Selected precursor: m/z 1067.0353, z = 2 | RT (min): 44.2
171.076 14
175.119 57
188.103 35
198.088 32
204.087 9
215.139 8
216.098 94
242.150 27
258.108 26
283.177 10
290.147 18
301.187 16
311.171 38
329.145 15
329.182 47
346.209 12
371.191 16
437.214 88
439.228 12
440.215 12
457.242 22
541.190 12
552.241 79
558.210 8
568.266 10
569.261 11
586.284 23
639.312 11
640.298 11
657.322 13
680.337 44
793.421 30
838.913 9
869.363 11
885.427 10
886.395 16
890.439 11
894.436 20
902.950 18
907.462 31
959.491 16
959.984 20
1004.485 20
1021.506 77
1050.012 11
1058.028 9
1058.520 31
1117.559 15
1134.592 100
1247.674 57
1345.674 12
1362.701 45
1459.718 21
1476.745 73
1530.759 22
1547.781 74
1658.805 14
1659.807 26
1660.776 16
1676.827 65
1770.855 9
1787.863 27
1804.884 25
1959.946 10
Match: NTLQEANDILNNLKDFDR (prob. 99%)
Mods: none; Precursor mass error: +2.9 ppm
Identified fragments: y1+ = 175.119; y2+ = 290.147; y3+ = 437.214; y4+ = 552.241; y5+ = 680.337; y6+ = 793.421; y7+ = 907.462; y8+ = 1021.506; y9+ = 1134.592; y10+ = 1247.674; y11+ = 1362.701; y12+ = 1476.745; y13+ = 1547.781; y14+ = 1676.827; y14++ = 838.913; y15+ = 1804.884; y15++ = 902.950; y16++ = 959.491; b2+ = 216.098; b3+ = 329.182; b4+ = 457.242; b5+ = 586.284; b6+ = 657.322; b8+ = 886.395; y7-NH3+ = 890.439; y8-NH3+ = 1004.485; y9-NH3+ = 1117.559; y11-NH3+ = 1345.674; y12-NH3+ = 1459.718; y13-NH3+ = 1530.759; y14-H2O+ = 1658.805; y14-NH3+ = 1659.807; y15-NH3+ = 1787.863; y15-NH3++ = 894.436; b2-H2O+ = 198.088; b3-H2O+ = 311.171; b4-H2O+ = 439.228; b4-NH3+ = 440.215; b5-NH3+ = 569.261; b6-H2O+ = 639.312; b6-NH3+ = 640.298; b8-NH3+ = 869.363; a2+ = 188.103; a3+ = 301.187; p-H2O++ = 1058.028; p-NH3++ = 1058.520; internal TL = 215.139; internal LQ = 242.150; internal QE = 258.108; internal QEA = 329.145; internal LQE = 371.191

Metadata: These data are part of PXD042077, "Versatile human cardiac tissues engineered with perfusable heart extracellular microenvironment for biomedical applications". Derived from Sus scrofa domesticus. Porcine hearts decellularized and processed to ECM hydrogel; bottom-up proteomics digestion; LC-MS/MS on Q Exactive HF. Sample details: material: decellularized heart extracellular matrix hydrogel. Cleavage enzyme: trypsin. MS instrument: Q Exactive HF | fragmentation: HCD.